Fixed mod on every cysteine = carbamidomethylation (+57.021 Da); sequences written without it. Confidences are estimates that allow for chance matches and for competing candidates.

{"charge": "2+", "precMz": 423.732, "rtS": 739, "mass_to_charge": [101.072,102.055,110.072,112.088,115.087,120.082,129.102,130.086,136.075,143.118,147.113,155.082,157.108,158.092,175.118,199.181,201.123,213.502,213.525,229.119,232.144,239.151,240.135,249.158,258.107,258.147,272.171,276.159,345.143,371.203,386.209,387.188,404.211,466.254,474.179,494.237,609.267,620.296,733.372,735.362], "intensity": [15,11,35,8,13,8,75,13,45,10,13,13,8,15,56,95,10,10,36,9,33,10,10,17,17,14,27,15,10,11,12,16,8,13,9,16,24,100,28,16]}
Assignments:
| m/z | ion |
|---|---|
| 147.113 | y1+ +K |
| 276.159 | y2+ +E |
| 404.211 | y3+ +Q |
| 620.296 | y5+ +SE |
| 733.372 | y6+ +I |
| 129.102 | y1-H2O+ |
| 130.086 | y1-NH3+ |
| 258.147 | y2-H2O+ |
| 386.209 | y3-H2O+ |
| 387.188 | y3-NH3+ |
| 199.181 | a2+ |
| 345.143 | internal SEQ |
| 101.072 | imm(Q) |
| 102.055 | imm(E) |
Ranked matches:
1. IISEQEK: confident
Mods: none; Calculated mass: 845.4494 Da; Intensity explained: 47%; Bond coverage: 5 of 6; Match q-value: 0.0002; From protein: ATP-dependent zinc metalloprotease FtsH (ftsH, P9WQN3); Protein positions: 413-419; Observed mass: 845.449 Da

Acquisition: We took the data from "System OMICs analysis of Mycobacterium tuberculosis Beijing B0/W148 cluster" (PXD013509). The biological source of the sample is Mycobacterium tuberculosis. Recorded for this sample: material: cells; medium: Middlebrook 7H9 with OADC; extract: whole-cell lysate, in-gel trypsin digest. Peptides were produced with trypsin as the protease. Which instrument? Q Exactive.